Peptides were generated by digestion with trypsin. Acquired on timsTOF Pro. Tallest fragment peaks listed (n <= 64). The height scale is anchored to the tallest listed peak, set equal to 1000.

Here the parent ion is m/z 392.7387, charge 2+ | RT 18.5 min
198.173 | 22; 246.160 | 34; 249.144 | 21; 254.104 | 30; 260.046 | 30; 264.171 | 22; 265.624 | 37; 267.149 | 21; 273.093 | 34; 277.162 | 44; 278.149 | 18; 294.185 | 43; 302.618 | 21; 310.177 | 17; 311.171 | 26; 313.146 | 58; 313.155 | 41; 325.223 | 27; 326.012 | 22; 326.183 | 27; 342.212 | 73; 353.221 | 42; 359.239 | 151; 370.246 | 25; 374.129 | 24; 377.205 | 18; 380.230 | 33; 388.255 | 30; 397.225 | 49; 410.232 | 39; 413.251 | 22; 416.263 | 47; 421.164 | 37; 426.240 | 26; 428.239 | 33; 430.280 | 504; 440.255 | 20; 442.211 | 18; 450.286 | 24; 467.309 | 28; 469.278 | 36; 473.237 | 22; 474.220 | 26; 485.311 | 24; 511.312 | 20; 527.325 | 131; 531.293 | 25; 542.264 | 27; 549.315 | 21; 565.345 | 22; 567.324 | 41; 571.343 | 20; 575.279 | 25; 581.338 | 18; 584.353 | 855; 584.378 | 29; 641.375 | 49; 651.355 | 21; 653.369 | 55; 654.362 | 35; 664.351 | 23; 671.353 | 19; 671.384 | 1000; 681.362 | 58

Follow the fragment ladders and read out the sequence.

The precursor m/z of 392.7387 at charge 2+ translates to a neutral mass of 783.463 Da.

For the y series, read from the C-terminus and start from water plus a proton (19.018):
y2 246.160: +227.142 = a gap consistent with A + R, or L/I + N, or Q + V
y3 359.239: +113.079 = L/I
y4 430.280: +71.041 = A
y5 527.325: +97.045 = P
y6 584.353: +57.028 = G
y7 671.384: +87.031 = S
Subtract the last y ion from the whole peptide (MH+): 113.09 = L/I

These steps get as far as LSGPAL[227.142 Da], leaving the gaps open. Any L could be I.

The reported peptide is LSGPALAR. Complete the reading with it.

Gap 227.142 -> AR (227.138)
Total: 783.460 Da calculated, 783.463 Da from the precursor.

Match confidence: 0.99
Annotated peaks: 246.16 is y2, 264.17 is y5++, 313.16 is internal SGPA, 342.21 is y3-NH3, 353.22 is internal PALA, 359.24 is y3, 413.25 is y4-NH3, 426.24 is b5, 430.28 is y4, 527.33 is y5, 567.32 is y6-NH3, 584.35 is y6, 653.37 is y7-H2O, 654.36 is y7-NH3, 671.38 is y7